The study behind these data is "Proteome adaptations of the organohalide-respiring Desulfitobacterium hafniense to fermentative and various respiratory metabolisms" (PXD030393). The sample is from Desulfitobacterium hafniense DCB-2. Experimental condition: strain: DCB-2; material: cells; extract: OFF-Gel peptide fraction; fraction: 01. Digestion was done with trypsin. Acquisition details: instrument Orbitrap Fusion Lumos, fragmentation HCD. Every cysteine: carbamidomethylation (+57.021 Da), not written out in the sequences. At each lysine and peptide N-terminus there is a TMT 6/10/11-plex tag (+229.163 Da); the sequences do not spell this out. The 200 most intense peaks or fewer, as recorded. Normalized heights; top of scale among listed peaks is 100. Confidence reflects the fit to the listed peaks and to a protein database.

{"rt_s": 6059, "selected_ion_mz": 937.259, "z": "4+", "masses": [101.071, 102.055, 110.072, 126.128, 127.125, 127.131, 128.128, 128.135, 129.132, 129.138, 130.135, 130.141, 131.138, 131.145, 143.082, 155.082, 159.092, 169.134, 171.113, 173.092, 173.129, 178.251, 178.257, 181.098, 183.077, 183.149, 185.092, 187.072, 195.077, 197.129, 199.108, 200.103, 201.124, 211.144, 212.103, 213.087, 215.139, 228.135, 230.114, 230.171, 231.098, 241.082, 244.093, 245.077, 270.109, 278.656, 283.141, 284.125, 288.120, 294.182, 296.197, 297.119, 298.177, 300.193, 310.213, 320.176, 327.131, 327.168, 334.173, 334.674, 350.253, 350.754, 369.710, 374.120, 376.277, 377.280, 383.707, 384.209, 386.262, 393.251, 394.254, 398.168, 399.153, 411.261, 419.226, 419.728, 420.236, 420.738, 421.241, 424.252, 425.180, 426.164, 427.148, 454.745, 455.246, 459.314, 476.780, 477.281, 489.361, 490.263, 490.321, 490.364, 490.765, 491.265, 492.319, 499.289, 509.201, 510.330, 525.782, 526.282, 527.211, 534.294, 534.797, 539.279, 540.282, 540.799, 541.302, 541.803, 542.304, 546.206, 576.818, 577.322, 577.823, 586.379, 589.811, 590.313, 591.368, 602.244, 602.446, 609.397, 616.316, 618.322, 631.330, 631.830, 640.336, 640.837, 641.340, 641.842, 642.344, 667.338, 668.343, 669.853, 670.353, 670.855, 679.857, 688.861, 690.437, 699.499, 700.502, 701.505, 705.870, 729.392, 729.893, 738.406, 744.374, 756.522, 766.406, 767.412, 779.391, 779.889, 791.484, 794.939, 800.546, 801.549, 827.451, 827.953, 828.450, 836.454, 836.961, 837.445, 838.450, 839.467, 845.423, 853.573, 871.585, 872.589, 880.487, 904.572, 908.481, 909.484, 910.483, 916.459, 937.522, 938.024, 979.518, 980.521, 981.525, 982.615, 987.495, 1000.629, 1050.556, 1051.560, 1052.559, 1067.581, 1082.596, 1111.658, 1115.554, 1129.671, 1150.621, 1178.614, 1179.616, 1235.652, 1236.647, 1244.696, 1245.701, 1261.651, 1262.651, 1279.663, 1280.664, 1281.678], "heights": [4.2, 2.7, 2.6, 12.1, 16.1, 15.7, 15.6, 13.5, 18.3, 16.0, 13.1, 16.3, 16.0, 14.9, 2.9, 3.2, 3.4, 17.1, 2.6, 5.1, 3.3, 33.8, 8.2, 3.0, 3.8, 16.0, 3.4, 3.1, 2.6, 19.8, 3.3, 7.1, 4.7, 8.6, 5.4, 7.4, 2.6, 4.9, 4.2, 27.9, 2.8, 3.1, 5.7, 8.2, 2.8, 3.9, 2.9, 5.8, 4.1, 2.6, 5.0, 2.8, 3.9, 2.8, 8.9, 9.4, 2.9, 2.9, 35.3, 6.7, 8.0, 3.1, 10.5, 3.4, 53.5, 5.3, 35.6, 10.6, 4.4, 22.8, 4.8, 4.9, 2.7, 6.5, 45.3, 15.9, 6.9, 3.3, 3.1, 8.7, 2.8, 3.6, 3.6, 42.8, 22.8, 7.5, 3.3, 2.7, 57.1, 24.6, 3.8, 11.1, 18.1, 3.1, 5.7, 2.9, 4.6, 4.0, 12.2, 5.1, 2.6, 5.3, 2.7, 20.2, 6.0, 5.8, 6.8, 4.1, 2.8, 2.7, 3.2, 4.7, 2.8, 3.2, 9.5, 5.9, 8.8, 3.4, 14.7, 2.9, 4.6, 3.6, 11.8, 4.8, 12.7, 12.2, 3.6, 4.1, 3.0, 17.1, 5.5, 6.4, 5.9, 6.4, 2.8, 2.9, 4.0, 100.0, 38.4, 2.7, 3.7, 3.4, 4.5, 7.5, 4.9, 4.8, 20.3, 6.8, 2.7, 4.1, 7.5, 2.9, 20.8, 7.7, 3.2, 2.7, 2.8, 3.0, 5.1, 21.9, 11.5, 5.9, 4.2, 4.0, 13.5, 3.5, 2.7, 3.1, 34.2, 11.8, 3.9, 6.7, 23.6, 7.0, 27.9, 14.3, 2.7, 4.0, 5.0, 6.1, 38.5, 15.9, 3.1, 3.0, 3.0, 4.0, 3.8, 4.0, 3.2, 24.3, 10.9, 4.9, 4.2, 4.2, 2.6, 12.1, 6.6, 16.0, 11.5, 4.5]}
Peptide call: GHDQVAAAAQTPVLTVVQAGGETADEEATPIIK
Est. probability: 0.99
PTMs: only the fixed ones
Matched intensity: 78%
Bonds covered: 21 of 32
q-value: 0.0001
Protein match: Type II secretion system protein E (Dhaf_3555, B8FQB2)
Taxon: Desulfitobacterium hafniense
Observed mass: 3745.007 Da
Assigned peaks: 101.07 = immonium Q, 102.06 = immonium E, 110.07 = immonium H, 126.13 = tag reporter, 127.13 = tag reporter, 127.13 = tag reporter, 128.13 = tag reporter, 128.14 = tag reporter, 129.13 = tag reporter, 129.14 = tag reporter, 130.14 = tag reporter, 130.14 = tag reporter, 131.14 = tag reporter, 131.15 = tag reporter, 143.08 = int. AA, 155.08 = int. TA-H2O, 169.13 = int. PV-CO, 171.11 = int. VA, 173.09 = int. TA, 173.13 = int. TV-CO, 181.10 = int. TP-H2O, 183.15 = int. PI-CO, 187.07 = int. GE, 197.13 = int. PV, 199.11 = int. TP, 200.10 = int. AQ, 201.12 = int. TV, 211.14 = int. PI, 212.10 = int. QT-H2O, 213.09 = int. ET-H2O, 215.14 = int. LT, 228.14 = int. QV, 230.11 = int. QT, 230.17 = cleaved tag, 231.10 = int. ET, 244.09 = int. DQ, 245.08 = int. DE, 270.11 = int. GET-H2O, 288.12 = int. GET, 298.18 = int. TPV, 300.19 = int. TVV, 310.21 = int. PVL, 327.17 = int. QTP, 334.17 = b(4)^2, 334.67 = b(4)^2 isotope, 350.25 = y(4)^2, 350.75 = y(4)^2 isotope, 374.12 = int. DEE, 376.28 = y(1), 377.28 = y(1) isotope, 383.71 = b(5)^2, 384.21 = b(5)^2 isotope, 411.26 = int. TPVL, 419.23 = b(6)^2, 419.73 = b(6)^2 isotope, 424.25 = b(2), 454.75 = b(7)^2, 455.25 = b(7)^2 isotope, 489.36 = y(2), 490.26 = b(8)^2, 490.36 = y(2) isotope, 490.77 = b(8)^2 isotope, 491.27 = b(8)^2 2nd isotope, 510.33 = int. PVLTV, 525.78 = b(9)^2, 526.28 = b(9)^2 isotope, 539.28 = b(3), 540.28 = b(3) isotope, 589.81 = b(10)^2, 590.31 = b(10)^2 isotope, 602.45 = y(3), 609.40 = int. PVLTVV, 631.33 = b(11)-H2O^2, 631.83 = b(11)-H2O^2 isotope, 640.34 = b(11)^2, 640.84 = b(11)^2 isotope, 641.34 = b(11)^2 2nd isotope, 641.84 = b(11)^2 3rd isotope, 667.34 = b(4), 668.34 = b(4) isotope, 679.86 = b(12)-H2O^2, 688.86 = b(12)^2, 699.50 = y(4), 700.50 = y(4) isotope, 701.51 = y(4) 2nd isotope, 729.39 = b(13)-H2O^2, 729.89 = b(13)-H2O^2 isotope, 766.41 = b(5), 767.41 = b(5) isotope, 794.94 = b(14)^2, 800.55 = y(5), 801.55 = y(5) isotope, 836.45 = b(15)-H2O^2, 836.96 = b(15)-H2O^2 isotope, 837.45 = b(6), 838.45 = b(6) isotope, 853.57 = y(6)-H2O, 871.59 = y(6), 872.59 = y(6) isotope, 880.49 = a(7), 908.48 = b(7), 909.48 = b(7) isotope, 910.48 = b(7) 2nd isotope, 979.52 = b(8), 980.52 = b(8) isotope, 981.53 = b(8) 2nd isotope, 982.62 = y(7)-H2O, 1000.63 = y(7), 1050.56 = b(9), 1051.56 = b(9) isotope, 1052.56 = b(9) 2nd isotope, 1111.66 = y(8)-H2O, 1129.67 = y(8), 1150.62 = a(10), 1178.61 = b(10), 1179.62 = b(10) isotope, 1244.70 = y(9), 1245.70 = y(9) isotope, 1261.65 = b(11)-H2O, 1262.65 = b(11)-H2O isotope, 1279.66 = b(11), 1280.66 = b(11) isotope, 1281.68 = b(11) 2nd isotope
Probable co-eluting peptide: DAAEQTAAQAGNWEYALTVTNK [z=3] - 490.32 = y(2), 591.37 = y(3), 616.32 = b(4), 690.44 = y(4), 744.37 = b(5), 791.48 = y(5), 845.42 = b(6), 904.57 = y(6), 916.46 = b(7), 987.50 = b(8), 1115.55 = b(9)